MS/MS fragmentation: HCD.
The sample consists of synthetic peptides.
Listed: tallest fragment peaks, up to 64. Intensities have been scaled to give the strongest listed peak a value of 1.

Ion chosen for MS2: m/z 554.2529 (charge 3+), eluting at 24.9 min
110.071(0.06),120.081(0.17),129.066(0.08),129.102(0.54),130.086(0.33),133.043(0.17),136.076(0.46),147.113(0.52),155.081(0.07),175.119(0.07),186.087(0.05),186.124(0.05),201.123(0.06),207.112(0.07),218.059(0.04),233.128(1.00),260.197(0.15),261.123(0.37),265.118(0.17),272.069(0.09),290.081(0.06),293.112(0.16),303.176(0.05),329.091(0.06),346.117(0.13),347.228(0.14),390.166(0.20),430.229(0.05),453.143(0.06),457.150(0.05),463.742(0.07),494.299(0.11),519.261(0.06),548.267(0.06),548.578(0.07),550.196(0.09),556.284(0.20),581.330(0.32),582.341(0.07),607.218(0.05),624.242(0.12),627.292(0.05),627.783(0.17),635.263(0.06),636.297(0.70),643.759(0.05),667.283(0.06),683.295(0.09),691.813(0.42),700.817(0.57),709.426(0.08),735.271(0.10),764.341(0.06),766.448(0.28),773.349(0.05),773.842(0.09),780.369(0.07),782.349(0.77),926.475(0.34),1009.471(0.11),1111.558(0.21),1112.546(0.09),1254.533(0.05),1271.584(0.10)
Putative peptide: PYEC[Carbamidomethyl]GQC[Carbamidomethyl]GKSFSLK [high]
Modifications: carbamidomethylation on C4 and carbamidomethylation on C7
Chemical formula: C71H109N19O23S2
Error: -1.0 ppm
Explained intensity: 87%
Backbone bonds with an ion: 13 of 13
Annotated peaks: 120.081: imm. F, 129.102: y1-H2O+, 130.086: y1-NH3+, 133.043: imm. C(cam), 136.076: imm. Y, 147.113: y1+, 186.087: int. GQ, 186.124: int. GK, 201.123: int. SL, 218.059: int. C[Carbamidomethyl]G, 233.128: a2+, 260.197: y2+, 261.123: b2+, 265.118: int. YE-CO, 272.069: int. EC[Carbamidomethyl]-H2O, 290.081: int. EC[Carbamidomethyl], 293.112: int. YE, 346.117: int. C[Carbamidomethyl]GQ, 347.228: y3+, 390.166: b3+, 453.143: int. YEC[Carbamidomethyl], 463.742: y8++, 494.299: y4+, 519.261: y9-NH3++, 548.578: parent-NH3+++, 550.196: b4+, 556.284: y10++, 581.330: y5+, 607.218: b5+, 627.292: y11-H2O++, 627.783: y11-NH3++, 636.297: y11++, 691.813: y12-H2O++, 700.817: y12++, 709.426: y6+, 735.271: b6+, 766.448: y7+, 773.349: y13-H2O++, 773.842: y13-NH3++, 782.349: y13++, 926.475: y8+, 1111.558: y10+, 1271.584: y11+